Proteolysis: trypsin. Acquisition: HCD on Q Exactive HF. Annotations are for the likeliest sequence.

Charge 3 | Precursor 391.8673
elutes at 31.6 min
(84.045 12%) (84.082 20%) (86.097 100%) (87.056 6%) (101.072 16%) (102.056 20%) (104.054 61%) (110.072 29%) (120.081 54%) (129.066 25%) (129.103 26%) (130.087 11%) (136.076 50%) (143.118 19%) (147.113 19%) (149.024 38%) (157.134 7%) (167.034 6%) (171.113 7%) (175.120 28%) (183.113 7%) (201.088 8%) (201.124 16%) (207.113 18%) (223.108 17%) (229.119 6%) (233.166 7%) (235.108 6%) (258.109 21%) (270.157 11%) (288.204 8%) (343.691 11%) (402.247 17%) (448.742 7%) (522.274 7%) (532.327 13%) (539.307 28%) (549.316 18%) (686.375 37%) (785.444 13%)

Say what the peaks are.
175.120 [y1] | 288.204 [y2] | 402.247 [y3] | 539.307 [y4] | 270.157 [y4^2] | 686.375 [y5] | 343.691 [y5^2] | 785.444 [y6] | 522.274 [y4-17] | 448.742 [y7-18^2] | 101.072 [int. GA-28] | 129.066 [int. GA] | 201.088 [int. AE] | 201.124 [int. EV-28] | 229.119 [int. EV] | 258.109 [int. GAE] | 84.045 [E-18 immonium] | 86.097 [L/I immonium] | 87.056 [N immonium] | 102.056 [E immonium] | 104.054 [M immonium] | 110.072 [H immonium] | 120.081 [F immonium]

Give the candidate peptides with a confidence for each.
MGAEVFHNLR
Probability correct: 99%
Alternative assignments: none in contention

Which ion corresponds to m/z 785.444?
The ion observed at m/z 785.444 is y6. It represents the last 6 residues (VFHNLR), charge 1+.

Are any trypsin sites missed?
No missed cleavages.